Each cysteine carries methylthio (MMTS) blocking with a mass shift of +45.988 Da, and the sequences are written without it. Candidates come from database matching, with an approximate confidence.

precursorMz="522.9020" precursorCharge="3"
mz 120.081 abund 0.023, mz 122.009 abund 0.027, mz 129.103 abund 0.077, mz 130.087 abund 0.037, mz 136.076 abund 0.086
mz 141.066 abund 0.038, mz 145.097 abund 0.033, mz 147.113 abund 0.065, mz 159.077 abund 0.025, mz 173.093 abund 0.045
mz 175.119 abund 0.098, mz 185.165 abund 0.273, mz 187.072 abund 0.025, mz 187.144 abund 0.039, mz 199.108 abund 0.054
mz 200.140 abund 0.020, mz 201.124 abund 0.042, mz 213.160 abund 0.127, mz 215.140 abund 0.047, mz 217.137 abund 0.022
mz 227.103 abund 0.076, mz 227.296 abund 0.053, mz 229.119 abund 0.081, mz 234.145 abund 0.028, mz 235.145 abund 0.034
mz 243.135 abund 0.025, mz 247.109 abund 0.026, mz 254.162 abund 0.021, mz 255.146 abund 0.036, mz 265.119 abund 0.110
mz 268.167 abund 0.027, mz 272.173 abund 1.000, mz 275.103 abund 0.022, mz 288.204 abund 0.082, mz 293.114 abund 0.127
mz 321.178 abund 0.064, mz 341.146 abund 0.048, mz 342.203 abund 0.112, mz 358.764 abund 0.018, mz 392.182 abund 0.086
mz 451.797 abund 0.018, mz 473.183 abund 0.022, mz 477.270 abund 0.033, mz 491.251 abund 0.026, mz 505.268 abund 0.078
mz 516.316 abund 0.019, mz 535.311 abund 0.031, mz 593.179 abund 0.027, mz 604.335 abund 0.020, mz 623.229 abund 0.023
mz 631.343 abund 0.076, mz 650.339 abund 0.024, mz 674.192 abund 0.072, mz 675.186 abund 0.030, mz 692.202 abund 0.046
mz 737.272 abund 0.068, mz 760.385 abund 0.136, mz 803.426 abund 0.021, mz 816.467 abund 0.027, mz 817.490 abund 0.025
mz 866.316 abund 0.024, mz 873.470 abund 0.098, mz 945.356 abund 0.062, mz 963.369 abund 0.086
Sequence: IVEYVPENSCDPR
Probability: 99%
Formula: C66H103N17O23S2; Precursor error: -0.8 ppm; Backbone bonds with an ion: 9 of 12
Labelled peaks:
* 136.076 = immonium Y
* 175.119 = y1
* 185.165 = a2
* 199.108 = int(PE-28)
* 201.124 = int(VE-28)
* 213.160 = b2
* 227.103 = int(PE)
* 229.119 = int(VE)
* 254.162 = y2-18
* 255.146 = y2-17
* 265.119 = int(EY-28)
* 272.173 = y2
* 275.103 = int(EY-18)
* 293.114 = int(EY)
* 341.146 = int(PEN)
* 342.203 = b3
* 392.182 = int(VEY)
* 473.183 = y8-18^2+
* 477.270 = a4
* 491.251 = int(VEYV)
* 505.268 = b4
* 604.335 = b5
* 623.229 = y5
* 692.202 = int(PENSCD)
* 737.272 = y6
* 866.316 = y7
* 945.356 = y8-18
* 963.369 = y8

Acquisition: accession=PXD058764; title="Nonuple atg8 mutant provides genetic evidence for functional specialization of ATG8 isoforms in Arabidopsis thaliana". The specimen is from Arabidopsis thaliana. Recorded for this sample: strain: Col-0; material: seedlings, 7-day-old; extract: streptavidin pull-down of biotinylated proteins, on-bead trypsin digest. For digestion, trypsin was used. Instrument used: Orbitrap Exploris 480. Fragmentation used: HCD.